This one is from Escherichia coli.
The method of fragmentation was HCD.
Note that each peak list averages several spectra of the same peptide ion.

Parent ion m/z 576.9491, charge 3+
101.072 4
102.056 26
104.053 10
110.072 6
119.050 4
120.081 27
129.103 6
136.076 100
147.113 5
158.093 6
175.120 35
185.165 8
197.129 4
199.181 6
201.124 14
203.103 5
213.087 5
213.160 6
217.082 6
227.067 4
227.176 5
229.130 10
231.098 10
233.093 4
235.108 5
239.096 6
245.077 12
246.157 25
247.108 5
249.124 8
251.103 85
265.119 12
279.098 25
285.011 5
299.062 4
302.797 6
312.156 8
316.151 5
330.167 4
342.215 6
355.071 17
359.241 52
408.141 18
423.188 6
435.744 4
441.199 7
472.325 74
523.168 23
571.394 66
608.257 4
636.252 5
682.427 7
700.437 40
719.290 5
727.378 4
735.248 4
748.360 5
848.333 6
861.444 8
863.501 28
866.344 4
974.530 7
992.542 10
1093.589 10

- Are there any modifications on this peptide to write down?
  No, none.

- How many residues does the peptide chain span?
  14 residues long.

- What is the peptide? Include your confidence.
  {"DYEDITEYEVLLAR": "very high, 99%"}

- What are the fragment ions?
  y1 175.120; y2 246.157; y3 359.241; y4 472.325; y5 571.394; y6 700.437; y7 863.501; y8 992.542; y9 1093.589; b2 279.098; b3 408.141; b4 523.168; b5 636.252; b7 866.344; y1-17 158.093; y2-17 229.130; y3-17 342.215; y6-18 682.427; y8-18 974.530; b6-18 719.290; b7-18 848.333; a2 251.103; a5 608.257; int(VL-28) 185.165; int(LL-28) 199.181; int(TE-28) 203.103; int(TE-18) 213.087; int(VL) 213.160; int(ED-28) 217.082; int(ED-18) 227.067; int(LL) 227.176; int(TE) 231.098; int(ED) 245.077; int(DIT-18) 312.156; int(DIT) 330.167; immonium E 102.056; immonium Y 136.076

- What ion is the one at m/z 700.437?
  m/z 700.437 = y6; the last 6 residues (EVLLAR), charge 1+.